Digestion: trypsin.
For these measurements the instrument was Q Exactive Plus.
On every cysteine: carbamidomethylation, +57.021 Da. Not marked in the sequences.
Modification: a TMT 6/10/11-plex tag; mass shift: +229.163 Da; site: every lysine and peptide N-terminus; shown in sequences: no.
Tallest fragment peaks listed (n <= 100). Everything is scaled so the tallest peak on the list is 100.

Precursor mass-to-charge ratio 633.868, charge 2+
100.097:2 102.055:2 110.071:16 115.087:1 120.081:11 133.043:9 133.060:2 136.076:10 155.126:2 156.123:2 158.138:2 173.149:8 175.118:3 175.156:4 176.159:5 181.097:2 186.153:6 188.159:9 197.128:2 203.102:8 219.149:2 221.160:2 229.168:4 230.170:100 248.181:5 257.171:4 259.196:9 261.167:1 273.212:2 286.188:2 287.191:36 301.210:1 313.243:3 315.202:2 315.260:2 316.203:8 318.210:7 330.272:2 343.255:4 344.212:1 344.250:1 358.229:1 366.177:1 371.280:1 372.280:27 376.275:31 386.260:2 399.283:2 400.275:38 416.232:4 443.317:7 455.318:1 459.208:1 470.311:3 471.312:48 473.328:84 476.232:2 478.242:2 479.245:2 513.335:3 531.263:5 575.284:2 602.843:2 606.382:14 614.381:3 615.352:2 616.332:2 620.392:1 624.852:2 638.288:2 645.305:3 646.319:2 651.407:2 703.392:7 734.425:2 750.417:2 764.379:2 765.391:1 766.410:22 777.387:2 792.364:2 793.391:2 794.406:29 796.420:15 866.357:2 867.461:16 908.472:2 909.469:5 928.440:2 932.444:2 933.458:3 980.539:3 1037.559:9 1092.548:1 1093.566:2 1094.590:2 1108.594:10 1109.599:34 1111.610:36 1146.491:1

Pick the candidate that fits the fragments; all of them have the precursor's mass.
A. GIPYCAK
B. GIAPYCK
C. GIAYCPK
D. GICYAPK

Option: C; peptide: GIAYCPK. How many b and y ions match? 5 for A, 7 for B, 9 for C and 7 for D.

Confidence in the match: strong, 90%
Ions assigned: 133.043: immonium C(cam); 136.076: immonium Y; 230.170: tag ion; 259.196: a1; 287.191: b1; 372.280: a2; 376.275: y1; 400.275: b2; 443.317: a3; 455.318: y2-H2O; 471.312: b3; 473.328: y2; 615.352: y3-H2O; 616.332: y3-NH3; 766.410: a5; 794.406: b5; 796.420: y4; 867.461: y5; 980.539: y6